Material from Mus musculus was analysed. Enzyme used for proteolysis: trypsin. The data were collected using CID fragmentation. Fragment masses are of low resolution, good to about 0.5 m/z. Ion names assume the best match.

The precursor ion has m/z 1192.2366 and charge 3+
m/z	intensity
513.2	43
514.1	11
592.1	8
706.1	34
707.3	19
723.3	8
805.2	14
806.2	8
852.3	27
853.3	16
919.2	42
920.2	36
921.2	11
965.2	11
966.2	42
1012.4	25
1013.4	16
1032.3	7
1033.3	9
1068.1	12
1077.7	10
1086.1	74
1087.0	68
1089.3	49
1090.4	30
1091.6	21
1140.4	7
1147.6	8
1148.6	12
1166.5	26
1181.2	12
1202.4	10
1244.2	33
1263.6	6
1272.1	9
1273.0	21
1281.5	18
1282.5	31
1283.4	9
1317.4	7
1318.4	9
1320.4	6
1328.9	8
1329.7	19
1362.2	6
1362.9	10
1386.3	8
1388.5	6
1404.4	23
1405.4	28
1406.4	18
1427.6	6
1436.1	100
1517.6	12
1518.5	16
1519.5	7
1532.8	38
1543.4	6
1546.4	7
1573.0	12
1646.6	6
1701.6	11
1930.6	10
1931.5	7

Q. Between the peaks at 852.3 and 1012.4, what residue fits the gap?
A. With a residue mass of 160.0, cysteine (C) with carbamidomethylation matches the gap of 160.1.

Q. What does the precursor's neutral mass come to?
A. 3573.688 Da, i.e. (m/z − 1.00728) × 3.

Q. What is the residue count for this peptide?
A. 29 residues.

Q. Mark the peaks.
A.
  1086.1 b17^2
  1089.3 y9
  513.2 b3
  919.2 y7
  706.1 y5
  1282.5 y22^2
  1090.4 y9+i
  852.3 b6
  1012.4 b7
  1404.4 y12
  1273.0 y22-H2O^2
  707.3 y5+i
  1281.5 b10
  853.3 b6+i
  1013.4 b7+i
  805.2 y6
  1517.6 y13
  514.1 b3+i
  965.2 b15^2
  1202.4 y10
  1272.1 b21^2
  1147.6 y19^2
  1328.9 b22^2
  592.1 y4
  806.2 y6+i
  723.3 b5
  1317.4 y11
  1032.3 y8
  1362.2 y23^2

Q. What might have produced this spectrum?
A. (tmt)-SPVPLEC(cam)PTAC(cam)TC(cam)NLQISDLGLNVNC(cam)QER (99%)

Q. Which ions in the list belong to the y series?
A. y4, y5, y6, y7, y8, y9, y10, y11, y12, y13, y19, y22 and y23.

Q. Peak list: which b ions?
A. b3, b5, b6, b7, b10, b15, b17, b21 and b22.

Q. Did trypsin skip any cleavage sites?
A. No missed cleavages.

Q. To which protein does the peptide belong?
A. SLIT and NTRK-like protein 5 (Slitrk5, Q810B7), residues 368 to 396.